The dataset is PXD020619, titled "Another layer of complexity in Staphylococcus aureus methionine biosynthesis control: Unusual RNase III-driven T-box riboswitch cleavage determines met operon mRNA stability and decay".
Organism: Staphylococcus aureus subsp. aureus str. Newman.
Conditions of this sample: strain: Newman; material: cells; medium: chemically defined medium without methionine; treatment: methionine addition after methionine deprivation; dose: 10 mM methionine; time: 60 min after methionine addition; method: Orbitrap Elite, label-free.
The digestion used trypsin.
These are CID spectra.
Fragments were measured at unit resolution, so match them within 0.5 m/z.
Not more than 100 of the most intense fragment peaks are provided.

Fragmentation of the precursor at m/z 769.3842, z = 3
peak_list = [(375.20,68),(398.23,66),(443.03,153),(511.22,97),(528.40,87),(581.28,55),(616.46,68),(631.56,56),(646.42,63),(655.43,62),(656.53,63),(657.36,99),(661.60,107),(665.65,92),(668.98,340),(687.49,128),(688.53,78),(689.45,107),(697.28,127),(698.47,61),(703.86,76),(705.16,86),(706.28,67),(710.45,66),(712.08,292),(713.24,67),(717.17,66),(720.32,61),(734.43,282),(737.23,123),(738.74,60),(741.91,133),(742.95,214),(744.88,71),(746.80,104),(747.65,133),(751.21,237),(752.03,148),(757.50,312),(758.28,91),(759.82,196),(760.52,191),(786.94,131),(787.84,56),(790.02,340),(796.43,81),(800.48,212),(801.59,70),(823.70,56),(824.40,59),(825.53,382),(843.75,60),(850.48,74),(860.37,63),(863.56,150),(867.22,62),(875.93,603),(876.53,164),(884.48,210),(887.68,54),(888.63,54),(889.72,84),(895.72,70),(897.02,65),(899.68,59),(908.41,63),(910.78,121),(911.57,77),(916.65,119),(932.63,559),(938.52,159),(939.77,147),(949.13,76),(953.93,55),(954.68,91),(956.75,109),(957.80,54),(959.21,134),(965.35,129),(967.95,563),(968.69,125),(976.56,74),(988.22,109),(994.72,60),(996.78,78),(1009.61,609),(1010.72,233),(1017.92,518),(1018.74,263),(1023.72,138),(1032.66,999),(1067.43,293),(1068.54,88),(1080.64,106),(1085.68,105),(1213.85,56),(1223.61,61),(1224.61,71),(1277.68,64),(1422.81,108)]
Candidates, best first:
1) [+57.0215]-GQEALTARPGEYLEPVDFEK 0.65
2) other 0.35
Neutral mass: 2305.131 Da
Fragment assignments:
  1032.66 y(18)++
  875.93 y(15)++
  967.95 y(17)++
  932.63 y(16)++
  825.53 y(14)++
  790.02 y(13)++
  712.08 y(12)++
  734.43 y(6)+
  884.48 b(8)+
  443.03 b(8)++ or b(4)+
  863.56 y(7)+
  1023.72 y(18)-H2O++
  786.94 b(14)++
  1422.81 y(12)+
  1080.64 b(19)++
  657.36 b(6)+
  976.56 y(8)+
  710.45 b(7)-H2O+